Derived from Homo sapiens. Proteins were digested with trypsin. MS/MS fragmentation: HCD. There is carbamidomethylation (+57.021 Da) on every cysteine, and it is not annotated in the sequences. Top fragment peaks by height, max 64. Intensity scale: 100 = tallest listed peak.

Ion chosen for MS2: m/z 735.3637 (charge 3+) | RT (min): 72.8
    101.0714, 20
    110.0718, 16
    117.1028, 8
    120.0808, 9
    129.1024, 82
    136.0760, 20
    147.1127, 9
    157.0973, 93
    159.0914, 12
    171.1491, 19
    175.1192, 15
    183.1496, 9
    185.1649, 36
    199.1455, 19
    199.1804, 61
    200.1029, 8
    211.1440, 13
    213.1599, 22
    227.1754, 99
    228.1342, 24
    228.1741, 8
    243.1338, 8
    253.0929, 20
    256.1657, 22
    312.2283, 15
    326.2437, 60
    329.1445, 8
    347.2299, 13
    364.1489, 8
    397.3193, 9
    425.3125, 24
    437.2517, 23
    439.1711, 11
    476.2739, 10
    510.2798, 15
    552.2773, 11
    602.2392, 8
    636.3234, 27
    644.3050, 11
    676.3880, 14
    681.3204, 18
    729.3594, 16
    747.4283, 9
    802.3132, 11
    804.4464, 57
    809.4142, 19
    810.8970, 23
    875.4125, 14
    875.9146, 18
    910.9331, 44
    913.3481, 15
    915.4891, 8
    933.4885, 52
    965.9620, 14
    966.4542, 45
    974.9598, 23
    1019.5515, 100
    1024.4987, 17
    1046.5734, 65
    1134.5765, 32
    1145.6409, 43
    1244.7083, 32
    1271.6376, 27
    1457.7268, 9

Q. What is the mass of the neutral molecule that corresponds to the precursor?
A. Result 2203.069 Da; calc: (m/z − 1.00728) × 3.

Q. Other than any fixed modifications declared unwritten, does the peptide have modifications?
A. Yes, modified as follows: carbamylation on the N-terminus.

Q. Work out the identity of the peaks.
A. imm Q = 101.0714, imm H = 110.0718, a1 = 129.1024, imm Y = 136.0760, b1 = 157.0973, imm W = 159.0914, y1 = 175.1192, internal PI-CO = 183.1496, internal QA = 200.1029, internal PI = 211.1440, internal VQ = 228.1342, internal HD = 253.0929, b2 = 256.1657, internal QAE = 329.1445, internal AEY = 364.1489, y3 = 437.2517, internal WHD = 439.1711, y8++ = 510.2798, y4 = 552.2773, internal YWHD = 602.2392, y10++ = 636.3234, y5 = 681.3204, y11++ = 729.3594, y6 = 809.4142, y12++ = 810.8970, y13++ = 875.4125, b14-NH3++ = 875.9146, y14++ = 910.9331, y15-H2O++ = 965.9620, y15-NH3++ = 966.4542, y15++ = 974.9598, y8 = 1019.5515, y16++ = 1024.4987, y9 = 1134.5765, y10 = 1271.6376, y11 = 1457.7268

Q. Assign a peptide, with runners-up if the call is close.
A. [Carbamyl]-LVQAEYWHDPIKEDVYR
Probability: 0.99
Likely co-fragmented peptide: LIVVLEGASLETVK/2 at m/z 735.94, with y1 = 147.1127, b2 = 227.1754, b3 = 326.2437, y3 = 347.2299, b4 = 425.3125, y4 = 476.2739, y6 = 676.3880, y7 = 747.4283, y8 = 804.4464, y9 = 933.4885, y10 = 1046.5734, y11 = 1145.6409, y12 = 1244.7083